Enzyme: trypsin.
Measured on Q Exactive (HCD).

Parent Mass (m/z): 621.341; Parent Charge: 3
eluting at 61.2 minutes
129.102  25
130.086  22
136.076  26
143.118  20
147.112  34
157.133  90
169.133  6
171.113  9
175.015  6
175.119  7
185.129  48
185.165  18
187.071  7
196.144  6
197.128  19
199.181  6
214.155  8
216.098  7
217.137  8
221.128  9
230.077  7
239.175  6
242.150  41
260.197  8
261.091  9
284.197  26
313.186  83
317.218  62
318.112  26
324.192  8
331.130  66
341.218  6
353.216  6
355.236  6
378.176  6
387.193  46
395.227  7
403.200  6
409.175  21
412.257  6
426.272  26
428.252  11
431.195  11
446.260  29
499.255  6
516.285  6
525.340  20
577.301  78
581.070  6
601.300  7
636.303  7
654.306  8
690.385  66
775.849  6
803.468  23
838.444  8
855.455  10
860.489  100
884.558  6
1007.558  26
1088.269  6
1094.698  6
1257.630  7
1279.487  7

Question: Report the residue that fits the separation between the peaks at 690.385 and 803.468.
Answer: Gap: 113.083 | Match: leucine or isoleucine (L/I) | Residue mass: 113.084

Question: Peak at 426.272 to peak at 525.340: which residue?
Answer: gap=99.068; residue=valine (V); residue mass=99.068

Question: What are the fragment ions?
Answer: y1-H2O (129.102), y1-NH3 (130.086), int(GL-CO) (143.118), y1 (147.112), a2 (157.133), int(GL) (171.113), b2 (185.129), int(EG) (187.071), int(LQ-CO) (214.155), int(NT) (216.098), int(DN) (230.077), int(LQ) (242.150), y2 (260.197), int(ME) (261.091), int(GLL) (284.197), b3 (313.186), y3 (317.218), int(MEG) (318.112), int(QLV) (341.218), int(LQL) (355.236), b4 (426.272), y4-H2O (428.252), int(LMEG) (431.195), y4 (446.260), b5 (525.340), y5 (577.301), y6 (690.385), y7 (803.468), b8 (855.455), y8 (860.489), y9 (1007.558)

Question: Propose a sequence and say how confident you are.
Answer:
1. ALQLVDNTFGLLMEGLK 0.99